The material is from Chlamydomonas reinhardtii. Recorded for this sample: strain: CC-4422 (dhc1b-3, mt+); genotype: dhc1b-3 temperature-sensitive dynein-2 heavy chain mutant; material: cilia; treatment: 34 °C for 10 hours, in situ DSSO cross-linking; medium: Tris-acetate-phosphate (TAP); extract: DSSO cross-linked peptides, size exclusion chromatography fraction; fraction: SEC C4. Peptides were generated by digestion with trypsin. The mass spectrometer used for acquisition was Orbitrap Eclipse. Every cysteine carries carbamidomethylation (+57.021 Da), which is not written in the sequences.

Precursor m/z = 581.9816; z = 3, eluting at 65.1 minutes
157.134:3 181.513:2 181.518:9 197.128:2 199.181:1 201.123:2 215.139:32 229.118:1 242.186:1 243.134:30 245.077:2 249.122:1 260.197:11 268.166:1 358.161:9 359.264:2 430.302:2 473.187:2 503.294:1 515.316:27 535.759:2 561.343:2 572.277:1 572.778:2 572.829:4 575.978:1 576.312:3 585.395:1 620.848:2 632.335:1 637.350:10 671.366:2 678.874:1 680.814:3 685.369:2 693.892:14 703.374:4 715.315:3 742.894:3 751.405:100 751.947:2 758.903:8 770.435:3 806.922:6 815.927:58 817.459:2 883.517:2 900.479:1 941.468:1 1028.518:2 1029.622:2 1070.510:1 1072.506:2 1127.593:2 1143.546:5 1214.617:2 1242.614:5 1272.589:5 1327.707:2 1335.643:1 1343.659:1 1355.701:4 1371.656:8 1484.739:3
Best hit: IEDLEDVRNVMAVLK (secure)
Theoretical neutral mass: 1742.9237 Da; Intensity explained: 76%; Bond coverage: 10 of 14; Organism: Chlamydomonas reinhardtii; Precursor neutral mass: 1742.923 Da
Peak annotations: 201.12 (DL-CO internal), 215.14 (a2), 229.12 (DL internal), 242.19 (y2-H2O), 243.13 (b2), 245.08 (ED internal), 260.20 (y2), 358.16 (b3), 359.26 (y3), 430.30 (y4), 473.19 (DLED internal), 515.32 (y9++), 561.34 (y5), 572.83 (y10++), 575.98 (prec-H2O+++), 637.35 (y11++), 693.89 (y12++), 715.32 (b6), 742.89 (y13-NH3++), 751.41 (y13++), 806.92 (y14-H2O++), 815.93 (y14++), 1029.62 (y9), 1484.74 (b13)